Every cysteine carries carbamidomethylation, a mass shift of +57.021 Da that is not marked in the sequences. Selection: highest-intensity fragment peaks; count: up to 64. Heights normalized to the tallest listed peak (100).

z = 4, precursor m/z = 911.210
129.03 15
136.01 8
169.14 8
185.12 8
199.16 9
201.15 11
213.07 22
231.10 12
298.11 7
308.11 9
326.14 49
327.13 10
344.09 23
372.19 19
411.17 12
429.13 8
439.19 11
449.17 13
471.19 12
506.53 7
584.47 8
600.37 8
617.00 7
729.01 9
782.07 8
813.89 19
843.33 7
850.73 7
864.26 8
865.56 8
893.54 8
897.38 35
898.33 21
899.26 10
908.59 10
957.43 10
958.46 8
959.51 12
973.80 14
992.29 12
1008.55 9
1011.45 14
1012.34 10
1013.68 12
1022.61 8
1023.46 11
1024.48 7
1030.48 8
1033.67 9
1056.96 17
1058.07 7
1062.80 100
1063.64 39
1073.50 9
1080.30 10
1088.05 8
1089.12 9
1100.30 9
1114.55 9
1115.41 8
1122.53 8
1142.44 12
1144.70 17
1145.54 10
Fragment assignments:
m/z 1062.80: y28^3
m/z 326.14: b3-H2O
m/z 897.38: y9
m/z 344.09: b3
m/z 213.07: b2-H2O
m/z 898.33: y9 iso1
m/z 813.89: y15^2
m/z 372.19: y4
m/z 1056.96: y19^2
m/z 129.03: y1-H2O
m/z 1011.45: y10
m/z 449.17: y9^2
m/z 471.19: y5
m/z 1142.44: y11
m/z 231.10: b2
m/z 439.19: b4-H2O
m/z 1012.34: y10 iso1
m/z 1114.55: y20^2
m/z 1100.30: y29^3
m/z 1073.50: b9
m/z 1008.55: b17^2
m/z 136.01: imm. Y
m/z 429.13: a4
m/z 600.37: y6
m/z 298.11: y3-NH3
Assignment: ETIIPDLYKDLLDEEDIEKNIMNPAEEVGPAK (99%)
Mods: none
Formula: C160H257N37O57S
Theoretical neutral mass: 3640.8070 Da
Bond coverage: 13 of 31
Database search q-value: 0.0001
Protein: GM15303p (Polr1G, Q9V493)
Location: 229-260
Order not fixed by the main ion series: E1-T2, P5-K9, D10-L12, E14-I17, E18-I21, P24-E26, G29-K32

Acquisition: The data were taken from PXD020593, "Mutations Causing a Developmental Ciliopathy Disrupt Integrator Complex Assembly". Species listed for the study: Drosophila melanogaster and Homo sapiens. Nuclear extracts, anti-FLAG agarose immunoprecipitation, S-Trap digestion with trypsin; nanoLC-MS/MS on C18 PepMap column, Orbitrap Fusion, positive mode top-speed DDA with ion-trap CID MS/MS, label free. Conditions of this sample: strain: S2. Proteolysis was carried out with trypsin. The instrument in this experiment was Orbitrap Fusion. The fragment scans are low resolution (about ±0.5 m/z).